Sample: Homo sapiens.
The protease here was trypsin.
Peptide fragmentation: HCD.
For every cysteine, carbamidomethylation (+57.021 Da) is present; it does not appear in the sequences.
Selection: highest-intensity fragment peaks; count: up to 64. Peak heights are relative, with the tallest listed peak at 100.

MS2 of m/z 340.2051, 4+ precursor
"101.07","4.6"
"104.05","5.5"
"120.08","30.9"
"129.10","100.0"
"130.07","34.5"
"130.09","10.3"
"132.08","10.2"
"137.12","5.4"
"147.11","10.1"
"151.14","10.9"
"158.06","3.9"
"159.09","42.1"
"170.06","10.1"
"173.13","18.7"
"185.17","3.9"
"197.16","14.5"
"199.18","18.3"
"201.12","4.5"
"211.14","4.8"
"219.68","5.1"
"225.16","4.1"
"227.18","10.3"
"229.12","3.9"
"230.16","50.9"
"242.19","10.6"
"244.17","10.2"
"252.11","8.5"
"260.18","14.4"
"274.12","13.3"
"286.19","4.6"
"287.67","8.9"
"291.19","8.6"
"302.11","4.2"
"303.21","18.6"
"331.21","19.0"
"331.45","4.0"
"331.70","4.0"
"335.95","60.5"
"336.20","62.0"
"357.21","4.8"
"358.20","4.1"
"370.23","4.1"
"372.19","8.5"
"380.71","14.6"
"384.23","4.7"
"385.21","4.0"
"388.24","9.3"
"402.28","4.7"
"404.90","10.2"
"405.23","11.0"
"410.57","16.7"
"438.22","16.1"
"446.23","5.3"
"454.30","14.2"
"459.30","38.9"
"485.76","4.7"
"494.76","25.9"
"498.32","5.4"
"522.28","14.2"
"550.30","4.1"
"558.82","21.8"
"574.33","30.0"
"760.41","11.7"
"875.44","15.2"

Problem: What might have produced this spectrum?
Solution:
1. KLKLDWDGVRK | confident, 99%

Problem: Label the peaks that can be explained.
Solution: 147.11 = y1 | 303.21 = y2 | 402.28 = y3 | 459.30 = y4 | 230.16 = y4^2 | 574.33 = y5 | 287.67 = y5^2 | 760.41 = y6 | 380.71 = y6^2 | 875.44 = y7 | 438.22 = y7^2 | 494.76 = y8^2 | 558.82 = y9^2 | 410.57 = y10^3 | 242.19 = b2 | 129.10 = y1-H2O | 130.09 = y1-NH3 | 286.19 = y2-NH3 | 372.19 = y6-NH3^2 | 485.76 = y8-H2O^2 | 550.30 = y9-NH3^2 | 225.16 = b2-NH3 | 291.19 = b5-NH3^2 | 384.23 = b6-NH3^2 | 335.95 = parent-NH3^4 | 201.12 = int. LD-CO | 229.12 = int. LD | 274.12 = int. DW-CO | 302.11 = int. DW | 357.21 = int. KLD | 159.09 = W immonium | 336.20 = parent-NH3^4+i

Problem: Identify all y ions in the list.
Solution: y1, y2, y3, y4, y5, y6, y7, y8, y9 and y10.

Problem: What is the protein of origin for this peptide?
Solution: Lysophosphatidylcholine acyltransferase 2 (LPCAT2, Q7L5N7), residues 352 to 362.